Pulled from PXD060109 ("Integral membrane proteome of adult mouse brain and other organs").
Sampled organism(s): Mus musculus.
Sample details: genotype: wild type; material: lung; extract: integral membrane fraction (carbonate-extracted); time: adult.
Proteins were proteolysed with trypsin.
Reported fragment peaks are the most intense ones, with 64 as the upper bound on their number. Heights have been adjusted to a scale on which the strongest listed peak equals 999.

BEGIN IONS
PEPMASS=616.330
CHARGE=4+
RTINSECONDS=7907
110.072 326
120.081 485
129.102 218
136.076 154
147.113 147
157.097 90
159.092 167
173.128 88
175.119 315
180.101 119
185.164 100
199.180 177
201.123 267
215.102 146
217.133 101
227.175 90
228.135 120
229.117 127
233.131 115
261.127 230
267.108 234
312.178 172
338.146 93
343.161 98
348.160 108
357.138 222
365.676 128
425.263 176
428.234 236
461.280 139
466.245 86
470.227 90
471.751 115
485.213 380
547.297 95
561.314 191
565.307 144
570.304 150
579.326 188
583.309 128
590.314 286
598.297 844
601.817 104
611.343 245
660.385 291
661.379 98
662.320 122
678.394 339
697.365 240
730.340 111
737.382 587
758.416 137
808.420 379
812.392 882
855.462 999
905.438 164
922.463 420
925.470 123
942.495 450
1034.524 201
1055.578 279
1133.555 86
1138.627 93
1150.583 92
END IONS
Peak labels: 175.119 (y1 +R) | 312.178 (y2 +H) | 425.263 (y3 +L) | 611.343 (y4 +W) | 758.416 (y5 +F) | 855.462 (y6 +P) | 428.234 (y6(2+)) | 942.495 (y7 +S) | 471.751 (y7(2+)) | 1055.578 (y8 +L) | 601.817 (y9(2+) +M[Oxidation]) | 227.175 (b2 +IL) | 579.326 (b5 +NHT) | 678.394 (b6 +V) | 1034.524 (b10) | 925.470 (y7-NH3) | 561.314 (b5-H2O) | 660.385 (b6-H2O) | 565.307 (b11-H2O(2+)) | 199.180 (a2) | 173.128 (internal-TV-CO) | 201.123 (internal-TV) | 228.135 (internal-LN) | 229.117 (internal-DL) | 233.131 (internal-LM[Oxidation]-CO) | 261.127 (internal-LM[Oxidation]) | 348.160 (internal-M[Oxidation]LS) | 357.138 (internal-PSGD) | 466.245 (internal-LNHT) | 470.227 (internal-PSGDL) | 583.309 (internal-PSGDLL) | 110.072 (imm H) | 120.081 (imm F) | 159.092 (imm W)
Ranked matches:
* ILNHTVPSGDLLM[Oxidation]LSPFWLHR [99%]
Modifications: oxidation on M13; Formula: C114H176N30O29S; Theoretical neutral mass: 2461.2940 Da
Apparently also in the isolation window: HEAFLVDLNAFENSIK (3+, m/z 616.32): 147.113 (y1) | 267.108 (b2) | 338.146 (b3) | 485.213 (b4) | 590.314 (y5) | 598.297 (b5) | 697.365 (b6) | 737.382 (y6) | 808.420 (y7) | 812.392 (b7) | 922.463 (y8)